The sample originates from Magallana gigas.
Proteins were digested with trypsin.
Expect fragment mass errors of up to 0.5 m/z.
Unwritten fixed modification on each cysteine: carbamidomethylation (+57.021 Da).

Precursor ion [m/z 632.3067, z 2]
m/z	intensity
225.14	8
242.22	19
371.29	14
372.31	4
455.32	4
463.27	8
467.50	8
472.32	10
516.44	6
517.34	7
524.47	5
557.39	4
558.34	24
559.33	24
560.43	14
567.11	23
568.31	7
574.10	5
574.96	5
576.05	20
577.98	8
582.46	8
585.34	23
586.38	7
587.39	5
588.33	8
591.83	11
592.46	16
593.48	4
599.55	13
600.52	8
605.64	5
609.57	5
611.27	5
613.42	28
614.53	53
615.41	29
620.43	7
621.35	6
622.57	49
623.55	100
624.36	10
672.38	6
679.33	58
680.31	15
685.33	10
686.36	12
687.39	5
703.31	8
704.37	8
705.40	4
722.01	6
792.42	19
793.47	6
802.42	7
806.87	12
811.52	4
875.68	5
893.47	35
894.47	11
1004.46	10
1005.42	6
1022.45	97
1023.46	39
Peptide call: IQETLSEDNSK (confidence 0.99)
Modifications: none | Molecular formula: C51H86N14O23 | Precursor mass error: -0.1 ppm | Measured neutral mass: 1262.599 Da
Peaks accounted for: b2-NH3+ (225.14), b2+ (242.22), b3+ (371.29), b3+ isotope (372.31), b4-NH3+ (455.32), y4+ (463.27), b4+ (472.32), a5+ (557.39), y10++ (576.05), b5+ (585.34), b5+ isotope (586.38), parent-H2O++ (623.55), b6+ (672.38), y6+ (679.33), y6+ isotope (680.31), y7+ (792.42), y7+ isotope (793.47), y8+ (893.47), y8+ isotope (894.47), y9-H2O+ (1004.46), y9+ (1022.45), y9+ isotope (1023.46)